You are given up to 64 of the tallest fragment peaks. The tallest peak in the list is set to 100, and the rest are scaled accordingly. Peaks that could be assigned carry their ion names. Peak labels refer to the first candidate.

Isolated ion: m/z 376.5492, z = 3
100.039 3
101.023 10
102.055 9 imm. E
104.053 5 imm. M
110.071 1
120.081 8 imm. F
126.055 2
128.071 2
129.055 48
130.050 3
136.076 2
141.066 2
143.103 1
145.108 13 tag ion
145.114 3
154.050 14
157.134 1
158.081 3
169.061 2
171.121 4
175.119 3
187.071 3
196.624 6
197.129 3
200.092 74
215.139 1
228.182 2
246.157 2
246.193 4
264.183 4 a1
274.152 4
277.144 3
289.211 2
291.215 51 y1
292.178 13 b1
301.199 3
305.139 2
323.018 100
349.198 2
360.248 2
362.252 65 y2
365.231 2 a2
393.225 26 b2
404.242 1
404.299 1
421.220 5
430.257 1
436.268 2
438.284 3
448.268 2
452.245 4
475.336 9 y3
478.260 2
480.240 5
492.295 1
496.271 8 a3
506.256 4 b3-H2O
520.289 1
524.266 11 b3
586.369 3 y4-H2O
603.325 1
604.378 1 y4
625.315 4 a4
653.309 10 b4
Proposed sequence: [iTRAQ4plex]-FTMELAK[iTRAQ4plex] (99%)
Modifications: an iTRAQ 4-plex tag on the N-terminus and an iTRAQ 4-plex tag on K7; Calculated monoisotopic mass: 1126.6300 Da; Mass error: -3.7 ppm; Explained intensity: 42%; Bonds covered: 6 of 6; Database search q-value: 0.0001; Source protein: Glutamate dehydrogenase 1, mitochondrial (Glud1, P26443); Residues: 205-211; Species: Mus musculus; Stretches of unproven order: none

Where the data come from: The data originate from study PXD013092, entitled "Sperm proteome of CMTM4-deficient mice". The sample comes from Mus musculus. Conditions of this sample: material: sperm; itraq mix: Cmtm4 knockout and wild type. The peptides come from proteins digested with trypsin. The data come from Q Exactive.